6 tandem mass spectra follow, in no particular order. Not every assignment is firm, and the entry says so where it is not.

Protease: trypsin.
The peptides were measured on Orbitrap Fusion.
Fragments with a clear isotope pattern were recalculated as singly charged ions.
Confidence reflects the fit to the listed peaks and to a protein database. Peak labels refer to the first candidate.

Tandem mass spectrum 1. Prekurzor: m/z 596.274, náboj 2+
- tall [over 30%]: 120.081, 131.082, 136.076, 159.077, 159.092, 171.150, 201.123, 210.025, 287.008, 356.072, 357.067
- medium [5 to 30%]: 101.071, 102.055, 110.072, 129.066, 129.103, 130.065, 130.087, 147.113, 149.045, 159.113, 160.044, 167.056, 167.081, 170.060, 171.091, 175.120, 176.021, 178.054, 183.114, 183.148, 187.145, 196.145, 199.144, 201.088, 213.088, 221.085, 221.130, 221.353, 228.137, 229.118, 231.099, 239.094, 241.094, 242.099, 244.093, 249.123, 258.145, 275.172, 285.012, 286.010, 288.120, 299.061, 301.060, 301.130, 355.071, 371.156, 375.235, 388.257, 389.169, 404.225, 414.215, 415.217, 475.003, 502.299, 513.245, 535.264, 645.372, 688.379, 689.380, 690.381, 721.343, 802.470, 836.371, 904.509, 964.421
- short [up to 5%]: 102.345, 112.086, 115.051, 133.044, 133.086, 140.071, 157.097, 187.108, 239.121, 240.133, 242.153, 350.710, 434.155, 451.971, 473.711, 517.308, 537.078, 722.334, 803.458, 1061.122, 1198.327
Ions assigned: no assignments
Interpretation: unassigned

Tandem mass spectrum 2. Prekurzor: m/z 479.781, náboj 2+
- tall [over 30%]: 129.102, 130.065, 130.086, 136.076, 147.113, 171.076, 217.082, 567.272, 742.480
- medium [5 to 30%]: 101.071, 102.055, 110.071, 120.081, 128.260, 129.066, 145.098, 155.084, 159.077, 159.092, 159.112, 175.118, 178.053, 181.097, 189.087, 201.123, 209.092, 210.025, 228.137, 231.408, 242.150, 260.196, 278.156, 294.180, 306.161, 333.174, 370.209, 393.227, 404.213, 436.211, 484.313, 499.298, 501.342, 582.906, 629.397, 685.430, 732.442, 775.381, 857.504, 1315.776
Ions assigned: [(147.113, "y1"), (260.196, "y2"), (501.342, "y4"), (629.397, "y5"), (742.480, "y6"), (857.504, "y7"), (217.082, "b2"), (129.102, "y1-H2O"), (130.086, "y1-NH3"), (484.313, "y4-NH3"), (189.087, "a2"), (370.209, "internal LQQ"), (101.071, "immonium Q")]
Interpretation: TDLQQIIK - 98%

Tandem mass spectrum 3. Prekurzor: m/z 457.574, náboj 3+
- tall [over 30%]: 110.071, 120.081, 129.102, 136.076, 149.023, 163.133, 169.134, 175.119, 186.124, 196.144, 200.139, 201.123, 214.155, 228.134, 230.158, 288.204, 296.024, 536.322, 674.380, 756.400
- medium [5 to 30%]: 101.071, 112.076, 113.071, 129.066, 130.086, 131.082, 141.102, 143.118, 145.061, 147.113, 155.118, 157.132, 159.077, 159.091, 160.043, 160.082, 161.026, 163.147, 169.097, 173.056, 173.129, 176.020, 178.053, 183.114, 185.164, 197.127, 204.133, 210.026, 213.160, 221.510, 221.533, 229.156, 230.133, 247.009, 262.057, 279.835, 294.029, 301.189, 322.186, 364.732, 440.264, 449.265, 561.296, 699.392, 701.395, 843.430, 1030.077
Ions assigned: no assignments
Interpretation: no reliable match

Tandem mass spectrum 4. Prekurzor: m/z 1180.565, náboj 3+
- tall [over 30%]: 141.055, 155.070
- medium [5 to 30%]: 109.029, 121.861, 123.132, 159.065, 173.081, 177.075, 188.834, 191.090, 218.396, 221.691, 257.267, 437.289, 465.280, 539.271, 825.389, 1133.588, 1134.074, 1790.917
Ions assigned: no assignments
Interpretation: none found

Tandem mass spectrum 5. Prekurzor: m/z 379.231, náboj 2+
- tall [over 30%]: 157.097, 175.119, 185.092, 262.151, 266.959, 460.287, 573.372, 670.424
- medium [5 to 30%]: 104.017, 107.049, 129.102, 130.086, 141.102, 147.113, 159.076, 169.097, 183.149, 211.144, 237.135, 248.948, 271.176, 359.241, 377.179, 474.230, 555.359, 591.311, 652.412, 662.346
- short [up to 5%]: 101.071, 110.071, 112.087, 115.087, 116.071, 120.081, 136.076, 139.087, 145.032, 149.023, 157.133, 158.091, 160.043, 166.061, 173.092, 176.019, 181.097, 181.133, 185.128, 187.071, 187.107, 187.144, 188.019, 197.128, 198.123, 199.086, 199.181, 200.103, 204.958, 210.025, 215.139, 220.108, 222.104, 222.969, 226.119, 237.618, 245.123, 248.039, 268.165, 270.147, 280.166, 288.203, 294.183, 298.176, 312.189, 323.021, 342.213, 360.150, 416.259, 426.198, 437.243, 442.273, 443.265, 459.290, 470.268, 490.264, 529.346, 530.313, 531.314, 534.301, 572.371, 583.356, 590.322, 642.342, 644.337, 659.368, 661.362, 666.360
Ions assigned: [(175.119, "y1"), (288.203, "y2"), (359.241, "y3"), (460.287, "y4"), (573.372, "y5"), (670.424, "y6"), (185.092, "b2"), (298.176, "b3"), (158.091, "y1-NH3"), (271.176, "y2-NH3"), (342.213, "y3-NH3"), (442.273, "y4-H2O"), (443.265, "y4-NH3"), (555.359, "y5-H2O"), (652.412, "y6-H2O"), (280.166, "b3-H2O"), (157.097, "a2"), (157.133, "internal AI-CO"), (173.092, "internal TA"), (183.149, "internal PL-CO"), (185.128, "internal AI"), (187.144, "internal LT-CO"), (197.128, "internal LT-H2O"), (211.144, "internal PL"), (215.139, "internal LT"), (294.183, "internal PLT-H2O"), (312.189, "internal PLT"), (112.087, "immonium R-NH3")]
Interpretation: SPLTAIR - 95%
Source protein: Protein-glutamine gamma-glutamyltransferase 4 (TGM4, P49221)

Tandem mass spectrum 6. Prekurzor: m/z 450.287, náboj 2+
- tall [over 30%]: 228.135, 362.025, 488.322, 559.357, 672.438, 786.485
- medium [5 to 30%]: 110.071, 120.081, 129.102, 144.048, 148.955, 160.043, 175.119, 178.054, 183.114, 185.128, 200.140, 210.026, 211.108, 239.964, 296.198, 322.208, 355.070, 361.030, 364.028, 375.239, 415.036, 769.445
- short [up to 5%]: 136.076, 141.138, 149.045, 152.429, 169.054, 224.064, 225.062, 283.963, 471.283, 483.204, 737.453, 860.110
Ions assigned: [(175.119, "y1"), (375.239, "y3"), (488.322, "y4"), (559.357, "y5"), (672.438, "y6"), (786.485, "y7"), (228.135, "b2"), (211.108, "b2-NH3"), (200.140, "a2"), (185.128, "internal IA")]
Interpretation: INIALSLR - 98%